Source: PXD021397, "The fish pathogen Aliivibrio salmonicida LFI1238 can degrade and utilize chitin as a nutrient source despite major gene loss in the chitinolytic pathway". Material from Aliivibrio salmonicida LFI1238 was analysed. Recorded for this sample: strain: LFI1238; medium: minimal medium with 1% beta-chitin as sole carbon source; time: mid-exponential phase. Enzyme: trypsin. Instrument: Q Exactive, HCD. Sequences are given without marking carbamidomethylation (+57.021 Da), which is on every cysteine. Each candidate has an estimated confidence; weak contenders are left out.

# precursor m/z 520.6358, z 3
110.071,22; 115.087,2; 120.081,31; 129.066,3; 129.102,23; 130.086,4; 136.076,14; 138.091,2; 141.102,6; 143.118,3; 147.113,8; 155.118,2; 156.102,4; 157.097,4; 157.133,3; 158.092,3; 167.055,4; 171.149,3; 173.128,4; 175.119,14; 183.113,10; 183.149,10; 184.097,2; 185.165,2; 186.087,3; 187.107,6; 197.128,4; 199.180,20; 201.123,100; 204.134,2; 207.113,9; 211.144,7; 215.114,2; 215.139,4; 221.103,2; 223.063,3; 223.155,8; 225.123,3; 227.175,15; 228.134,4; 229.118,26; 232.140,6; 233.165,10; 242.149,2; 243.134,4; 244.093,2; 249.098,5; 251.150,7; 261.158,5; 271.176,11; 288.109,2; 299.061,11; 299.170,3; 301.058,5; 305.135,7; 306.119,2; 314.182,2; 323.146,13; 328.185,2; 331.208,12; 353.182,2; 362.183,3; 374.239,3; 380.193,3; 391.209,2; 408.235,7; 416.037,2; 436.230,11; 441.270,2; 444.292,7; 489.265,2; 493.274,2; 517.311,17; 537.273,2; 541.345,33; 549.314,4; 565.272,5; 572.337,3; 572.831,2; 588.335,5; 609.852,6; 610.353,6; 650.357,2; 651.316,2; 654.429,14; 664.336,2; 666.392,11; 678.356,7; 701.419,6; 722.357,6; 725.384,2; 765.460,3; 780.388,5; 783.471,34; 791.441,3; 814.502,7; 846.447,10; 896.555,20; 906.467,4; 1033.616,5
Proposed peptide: DLIGQHIELPIVGR
Confidence: very high, 99%
Formula: C70H118N20O20
Precursor mass error: +1.6 ppm
Explained intensity: 60%
Protein's organism: Aliivibrio salmonicida
Residues whose order the peaks leave open: D1-L2, G4-Q5
Peak assignments: y1 (175.119), y2 (232.140), y3 (331.208), y4 (444.292), y5 (541.345), y5^2 (271.176), y6 (654.429), y7 (783.471), y8 (896.555), y9 (1033.616), y9^2 (517.311), y11^2 (609.852), y12^2 (666.392), b2 (229.118), b6 (664.336), b8 (906.467), y1-NH3 (158.092), y2-NH3 (215.114), y3-NH3 (314.182), y7-H2O (765.460), y10-H2O^2 (572.337), y10-NH3^2 (572.831), a2 (201.123), int(VG-CO) (129.102), int(VG) (157.097), int(LP-CO) (183.149), int(GQ) (186.087), int(LP) (211.144), int(IE-CO) (215.139), int(HI-CO) (223.155), int(IE-H2O) (225.123), int(IE) (243.134), int(HI) (251.150), int(IGQ) (299.170), int(GQH) (323.146), int(HIE-H2O) (362.183), int(HIE) (380.193), int(IGQH) (436.230), int(HIEL) (493.274), H immonium (110.071), y11^2 iso1 (610.353)
Looks chimeric with: LLILVDLNK (2+, m/z 520.84): y1 (147.113), b2 (227.175), y2 (261.158), y3 (374.239), y4 (489.265), y5 (588.335), y6 (701.419), y7 (814.502)